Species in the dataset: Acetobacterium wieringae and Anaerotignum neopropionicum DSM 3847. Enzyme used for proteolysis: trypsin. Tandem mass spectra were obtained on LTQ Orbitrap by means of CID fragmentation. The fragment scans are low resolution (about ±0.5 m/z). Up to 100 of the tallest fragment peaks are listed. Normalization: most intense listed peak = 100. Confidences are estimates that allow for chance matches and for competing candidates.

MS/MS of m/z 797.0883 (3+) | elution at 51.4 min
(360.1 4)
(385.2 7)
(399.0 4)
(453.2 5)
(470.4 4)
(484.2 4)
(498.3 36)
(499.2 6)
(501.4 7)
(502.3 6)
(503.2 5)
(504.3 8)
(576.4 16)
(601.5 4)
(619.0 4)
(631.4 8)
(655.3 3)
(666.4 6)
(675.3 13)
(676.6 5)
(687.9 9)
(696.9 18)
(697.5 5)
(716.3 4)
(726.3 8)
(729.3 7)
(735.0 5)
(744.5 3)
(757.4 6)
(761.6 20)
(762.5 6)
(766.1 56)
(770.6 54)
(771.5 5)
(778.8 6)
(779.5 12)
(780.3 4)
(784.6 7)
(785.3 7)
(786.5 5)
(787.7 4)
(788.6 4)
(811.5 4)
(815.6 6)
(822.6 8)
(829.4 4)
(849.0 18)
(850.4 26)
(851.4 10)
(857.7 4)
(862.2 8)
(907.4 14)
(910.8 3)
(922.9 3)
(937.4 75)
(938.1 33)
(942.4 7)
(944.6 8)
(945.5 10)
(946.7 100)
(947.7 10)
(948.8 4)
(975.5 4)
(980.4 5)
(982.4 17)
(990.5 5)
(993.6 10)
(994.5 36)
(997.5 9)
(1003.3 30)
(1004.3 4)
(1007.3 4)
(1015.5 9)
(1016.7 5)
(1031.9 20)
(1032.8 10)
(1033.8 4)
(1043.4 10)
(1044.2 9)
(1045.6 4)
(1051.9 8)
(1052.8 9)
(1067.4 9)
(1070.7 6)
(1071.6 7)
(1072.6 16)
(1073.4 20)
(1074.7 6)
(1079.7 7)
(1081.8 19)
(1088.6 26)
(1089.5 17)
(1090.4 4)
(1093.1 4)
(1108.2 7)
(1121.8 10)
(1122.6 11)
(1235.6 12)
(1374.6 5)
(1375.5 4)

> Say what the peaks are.
y5+ (576.4); y6+ +V (675.3); y9+ +GTF (980.4); y10+ +S (1067.4); y13++ +PEV (696.9); y14++ +F (770.6); y18++ (946.7); y19++ +L (1003.3); y20++ +V (1052.8); b4+ (385.2); b5+ +L (498.3); b7+ +PA (666.4); b8+ +L (779.5); b9+ +A (850.4); b10+ +F (997.5); b18++ (907.4); b20++ +NT (1015.5); y13-H2O++ (687.9); y18-H2O++ (937.4); b17-H2O++ (849.0); b5+ iso1 (499.2); b8+ iso1 (780.3); b9+ iso1 (851.4)

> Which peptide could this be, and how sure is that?
1. ADVVLPALAFPEVSGTFVNTEGR (99%)